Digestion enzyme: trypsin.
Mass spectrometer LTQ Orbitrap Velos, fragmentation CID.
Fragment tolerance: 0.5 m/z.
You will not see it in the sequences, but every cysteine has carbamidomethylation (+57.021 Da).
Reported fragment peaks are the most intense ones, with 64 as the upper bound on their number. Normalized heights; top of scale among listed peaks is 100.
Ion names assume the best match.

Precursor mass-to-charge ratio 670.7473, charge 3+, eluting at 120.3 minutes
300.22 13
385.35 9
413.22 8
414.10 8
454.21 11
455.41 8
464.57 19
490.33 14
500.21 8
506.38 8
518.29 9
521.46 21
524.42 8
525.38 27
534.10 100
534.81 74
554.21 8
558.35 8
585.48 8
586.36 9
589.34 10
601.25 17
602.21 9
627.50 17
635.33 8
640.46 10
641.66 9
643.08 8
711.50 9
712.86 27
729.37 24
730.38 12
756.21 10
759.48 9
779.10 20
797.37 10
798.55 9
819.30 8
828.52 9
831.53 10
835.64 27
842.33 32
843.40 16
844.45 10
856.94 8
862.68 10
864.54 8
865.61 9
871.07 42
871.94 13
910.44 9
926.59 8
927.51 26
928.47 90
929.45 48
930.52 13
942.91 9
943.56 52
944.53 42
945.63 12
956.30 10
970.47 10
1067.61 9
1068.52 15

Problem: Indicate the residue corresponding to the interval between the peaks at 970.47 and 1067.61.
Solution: They sit 97.14 apart, and that matches proline (P) (residue mass 97.05).

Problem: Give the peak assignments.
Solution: 500.21: y4, 601.25: y5, 729.37: y6, 842.33: y7, 970.47: y8, 1067.61: y9, 534.10: y9 2+, 712.86: y12 2+, 779.10: y13 2+, 835.64: y14 2+, 871.07: y15 2+, 927.51: y16 2+, 956.30: y17 2+, 454.21: b5, 586.36: b6, 943.56: b9, 756.21: b14 2+, 926.59: b9-NH3, 558.35: a6, 730.38: y6 isotope, 843.40: y7 isotope

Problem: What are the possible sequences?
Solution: VGIALK(+4.03)PFLPQLQTTFTK(+4.03) [confident]

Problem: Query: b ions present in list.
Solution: b5, b6, b9 and b14.